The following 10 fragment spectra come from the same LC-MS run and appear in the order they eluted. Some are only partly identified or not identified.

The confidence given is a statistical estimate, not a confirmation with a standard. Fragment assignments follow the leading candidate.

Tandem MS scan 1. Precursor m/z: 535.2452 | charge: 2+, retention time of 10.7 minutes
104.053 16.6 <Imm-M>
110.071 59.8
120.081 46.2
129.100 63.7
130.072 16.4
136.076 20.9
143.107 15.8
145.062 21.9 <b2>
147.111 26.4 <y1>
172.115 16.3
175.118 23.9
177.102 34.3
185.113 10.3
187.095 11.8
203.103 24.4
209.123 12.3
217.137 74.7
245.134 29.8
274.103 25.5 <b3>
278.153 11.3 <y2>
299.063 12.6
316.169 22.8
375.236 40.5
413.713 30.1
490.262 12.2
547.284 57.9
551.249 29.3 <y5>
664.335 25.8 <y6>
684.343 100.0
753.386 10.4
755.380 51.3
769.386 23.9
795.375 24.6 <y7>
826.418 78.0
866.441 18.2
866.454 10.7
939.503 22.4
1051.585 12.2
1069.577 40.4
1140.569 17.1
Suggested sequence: SGEMLSGEMK picked at isotope +1, good, 90%

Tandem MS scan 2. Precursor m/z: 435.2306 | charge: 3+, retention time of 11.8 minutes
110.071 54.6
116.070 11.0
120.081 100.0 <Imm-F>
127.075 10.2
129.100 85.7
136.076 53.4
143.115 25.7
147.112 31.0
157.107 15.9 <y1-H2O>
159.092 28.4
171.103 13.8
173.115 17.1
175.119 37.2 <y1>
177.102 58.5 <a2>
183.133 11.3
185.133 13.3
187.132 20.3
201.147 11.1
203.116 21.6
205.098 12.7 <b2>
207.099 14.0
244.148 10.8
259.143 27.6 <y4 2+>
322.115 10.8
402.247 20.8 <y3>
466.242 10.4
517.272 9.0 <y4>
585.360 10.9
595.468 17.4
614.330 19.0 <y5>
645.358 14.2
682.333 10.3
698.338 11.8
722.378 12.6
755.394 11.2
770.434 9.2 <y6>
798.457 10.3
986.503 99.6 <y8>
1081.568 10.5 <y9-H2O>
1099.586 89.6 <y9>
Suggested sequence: GFISERPN[+0.9840]NIR, firm, 98%
Error: +1.5 ppm

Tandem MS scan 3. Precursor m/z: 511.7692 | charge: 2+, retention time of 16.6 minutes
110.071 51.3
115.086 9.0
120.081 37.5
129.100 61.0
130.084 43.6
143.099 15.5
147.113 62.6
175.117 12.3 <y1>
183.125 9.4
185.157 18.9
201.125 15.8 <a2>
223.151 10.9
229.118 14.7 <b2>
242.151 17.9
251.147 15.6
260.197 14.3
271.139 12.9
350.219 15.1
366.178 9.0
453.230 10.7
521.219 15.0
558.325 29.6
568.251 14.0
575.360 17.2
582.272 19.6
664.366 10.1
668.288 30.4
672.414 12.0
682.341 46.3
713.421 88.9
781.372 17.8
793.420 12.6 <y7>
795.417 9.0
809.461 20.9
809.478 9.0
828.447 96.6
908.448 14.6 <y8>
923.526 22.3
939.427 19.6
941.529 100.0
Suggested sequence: IDEALAAYR picked at isotope +1, tentative, 40%; IDEAIAAYR picked at isotope +1, tentative, 40%; DLFNGNTLK picked at isotope +1, speculative, 5%

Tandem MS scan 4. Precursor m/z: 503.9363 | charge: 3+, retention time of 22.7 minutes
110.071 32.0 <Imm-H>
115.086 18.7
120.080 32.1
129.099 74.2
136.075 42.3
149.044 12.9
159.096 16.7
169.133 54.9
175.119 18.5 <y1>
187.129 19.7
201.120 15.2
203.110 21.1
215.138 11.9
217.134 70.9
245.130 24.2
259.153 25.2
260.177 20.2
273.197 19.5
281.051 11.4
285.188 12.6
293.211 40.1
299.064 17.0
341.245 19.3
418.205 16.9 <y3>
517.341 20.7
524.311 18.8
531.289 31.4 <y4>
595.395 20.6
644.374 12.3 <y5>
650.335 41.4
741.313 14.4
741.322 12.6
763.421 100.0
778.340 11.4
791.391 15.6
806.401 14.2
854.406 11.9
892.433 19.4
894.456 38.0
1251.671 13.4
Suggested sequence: EHVAIANELIENR picked at isotope +2, tentative, 55%; VWYSKAELLENR picked at isotope +2, speculative, 5%

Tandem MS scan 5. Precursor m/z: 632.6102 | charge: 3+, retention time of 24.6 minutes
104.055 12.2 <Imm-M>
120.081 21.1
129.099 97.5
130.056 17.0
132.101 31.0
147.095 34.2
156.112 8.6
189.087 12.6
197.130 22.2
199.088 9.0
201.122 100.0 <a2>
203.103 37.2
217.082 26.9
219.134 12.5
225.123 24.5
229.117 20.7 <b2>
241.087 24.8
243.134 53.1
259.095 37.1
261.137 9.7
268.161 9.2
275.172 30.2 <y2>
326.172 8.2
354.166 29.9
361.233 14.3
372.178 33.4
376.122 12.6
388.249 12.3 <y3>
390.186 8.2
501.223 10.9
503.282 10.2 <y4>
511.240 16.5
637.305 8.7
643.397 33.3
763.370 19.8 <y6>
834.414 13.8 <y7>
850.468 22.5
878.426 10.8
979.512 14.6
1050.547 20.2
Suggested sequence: DIGSESTEDQAMEDIKQ, good, 90%
Error: -0.8 ppm; Cleavage: one end was not made by the enzyme

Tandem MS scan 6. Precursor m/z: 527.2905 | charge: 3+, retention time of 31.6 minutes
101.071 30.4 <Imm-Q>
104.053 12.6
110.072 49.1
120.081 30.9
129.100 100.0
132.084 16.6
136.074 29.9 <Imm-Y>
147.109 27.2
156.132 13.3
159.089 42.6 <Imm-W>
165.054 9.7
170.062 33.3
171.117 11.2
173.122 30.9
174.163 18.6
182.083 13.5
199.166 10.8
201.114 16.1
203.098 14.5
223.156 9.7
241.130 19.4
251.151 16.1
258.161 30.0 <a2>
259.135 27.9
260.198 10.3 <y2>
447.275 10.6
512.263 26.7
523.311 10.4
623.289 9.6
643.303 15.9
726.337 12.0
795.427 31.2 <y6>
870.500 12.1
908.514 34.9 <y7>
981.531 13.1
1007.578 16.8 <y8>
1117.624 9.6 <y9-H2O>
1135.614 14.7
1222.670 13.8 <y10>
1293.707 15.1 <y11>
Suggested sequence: WVASQVLYKDELK picked at isotope +1, firm, 99%

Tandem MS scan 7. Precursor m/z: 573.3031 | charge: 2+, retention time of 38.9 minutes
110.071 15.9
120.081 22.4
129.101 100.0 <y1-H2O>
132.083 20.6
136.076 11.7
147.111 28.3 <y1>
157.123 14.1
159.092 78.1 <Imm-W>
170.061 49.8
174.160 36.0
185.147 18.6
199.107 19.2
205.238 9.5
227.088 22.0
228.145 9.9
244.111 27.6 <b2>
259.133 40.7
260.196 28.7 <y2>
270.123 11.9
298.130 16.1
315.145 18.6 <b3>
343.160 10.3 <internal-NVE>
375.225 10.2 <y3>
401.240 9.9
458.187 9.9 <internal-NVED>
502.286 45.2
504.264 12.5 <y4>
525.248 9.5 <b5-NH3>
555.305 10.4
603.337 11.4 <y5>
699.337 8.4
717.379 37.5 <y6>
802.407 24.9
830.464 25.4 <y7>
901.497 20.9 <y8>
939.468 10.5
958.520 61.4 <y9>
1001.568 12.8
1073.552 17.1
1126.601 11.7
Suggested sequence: WGAINVEDIK picked at isotope +1, firm, 99%

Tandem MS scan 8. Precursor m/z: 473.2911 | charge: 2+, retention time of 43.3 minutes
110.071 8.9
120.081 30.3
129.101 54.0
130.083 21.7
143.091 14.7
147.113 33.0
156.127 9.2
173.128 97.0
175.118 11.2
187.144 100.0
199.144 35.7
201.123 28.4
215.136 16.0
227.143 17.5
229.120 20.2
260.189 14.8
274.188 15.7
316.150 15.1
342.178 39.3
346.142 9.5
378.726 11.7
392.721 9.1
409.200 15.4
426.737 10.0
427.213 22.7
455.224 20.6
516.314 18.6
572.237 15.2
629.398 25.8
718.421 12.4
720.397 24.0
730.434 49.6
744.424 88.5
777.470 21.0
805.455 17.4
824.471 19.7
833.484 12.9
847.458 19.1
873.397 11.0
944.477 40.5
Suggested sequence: no peptide assigned

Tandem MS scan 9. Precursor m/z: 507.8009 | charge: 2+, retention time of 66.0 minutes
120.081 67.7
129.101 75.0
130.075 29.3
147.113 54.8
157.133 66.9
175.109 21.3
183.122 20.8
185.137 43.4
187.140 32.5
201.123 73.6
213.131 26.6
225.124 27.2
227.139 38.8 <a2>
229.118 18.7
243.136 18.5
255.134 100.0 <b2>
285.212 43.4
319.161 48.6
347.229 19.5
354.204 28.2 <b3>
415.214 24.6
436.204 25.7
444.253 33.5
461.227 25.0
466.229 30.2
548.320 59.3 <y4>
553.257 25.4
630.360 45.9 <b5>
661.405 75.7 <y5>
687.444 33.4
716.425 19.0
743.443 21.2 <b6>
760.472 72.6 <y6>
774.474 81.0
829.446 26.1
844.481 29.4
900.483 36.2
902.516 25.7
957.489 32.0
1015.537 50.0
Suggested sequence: [+26.0157]-IDVLYLPR, good, 85%
Error: -3.7 ppm

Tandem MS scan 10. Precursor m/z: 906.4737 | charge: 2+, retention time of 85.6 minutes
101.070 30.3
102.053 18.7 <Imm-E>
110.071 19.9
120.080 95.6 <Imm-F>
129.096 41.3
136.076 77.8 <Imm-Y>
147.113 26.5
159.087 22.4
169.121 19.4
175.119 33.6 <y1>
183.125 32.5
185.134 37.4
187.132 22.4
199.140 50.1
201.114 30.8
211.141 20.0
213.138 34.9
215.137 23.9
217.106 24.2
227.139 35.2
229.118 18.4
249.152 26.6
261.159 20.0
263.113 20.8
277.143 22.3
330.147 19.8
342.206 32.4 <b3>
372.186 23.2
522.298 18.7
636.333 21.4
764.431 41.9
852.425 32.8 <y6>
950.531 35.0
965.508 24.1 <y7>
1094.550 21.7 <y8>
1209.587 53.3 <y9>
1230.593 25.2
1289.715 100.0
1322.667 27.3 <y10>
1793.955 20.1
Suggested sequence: LLDFIDELTNWYIR picked at isotope +1, firm, 99%

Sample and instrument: Proteins were cut into peptides with trypsin.